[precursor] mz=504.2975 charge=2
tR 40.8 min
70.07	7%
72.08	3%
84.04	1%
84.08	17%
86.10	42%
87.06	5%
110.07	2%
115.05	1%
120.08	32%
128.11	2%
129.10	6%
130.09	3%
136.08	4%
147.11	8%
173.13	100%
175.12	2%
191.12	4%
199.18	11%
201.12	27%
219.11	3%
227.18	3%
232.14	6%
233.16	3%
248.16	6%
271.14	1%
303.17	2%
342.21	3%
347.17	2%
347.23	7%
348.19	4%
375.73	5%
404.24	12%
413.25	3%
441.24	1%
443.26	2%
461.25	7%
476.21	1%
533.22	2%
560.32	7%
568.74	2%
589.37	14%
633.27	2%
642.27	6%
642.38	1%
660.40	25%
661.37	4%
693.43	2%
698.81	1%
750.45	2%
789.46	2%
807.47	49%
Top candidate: SLFAK(gg)VTK - 99%
PTMs: a diglycine remnant of ubiquitin on K5; Chemical formula: C46H78N12O13; Mass error: -0.7 ppm; Intensity explained: 82%; Neutral mass: 1006.580 Da
Assignments: immonium V 72.08, immonium K-NH3 84.08, immonium L/I 86.10, immonium F 120.08, y1-H2O 129.10, y1-NH3 130.09, y1 147.11, a2 173.13, int FA-CO 191.12, b2 201.12, int FA 219.11, y2 248.16, int K(gg)V 342.21, y3 347.23, b3 348.19, y6++ 404.24, int AK(gg)V 413.25, int K(gg)VT 443.26, int FAK(gg) 461.25, int FAK(gg)V 560.32, y4 589.37, y5 660.40, y6-H2O 789.46, y6 807.47

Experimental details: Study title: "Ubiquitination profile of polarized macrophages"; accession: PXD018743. Source species: Mus musculus. Sample details: material: macrophages; treatment: interleukin-4; extract: K-ε-GG ubiquitin remnant peptide enrichment. Protein digestion was performed with trypsin. The instrument in this experiment was Q Exactive; ions were fragmented by HCD.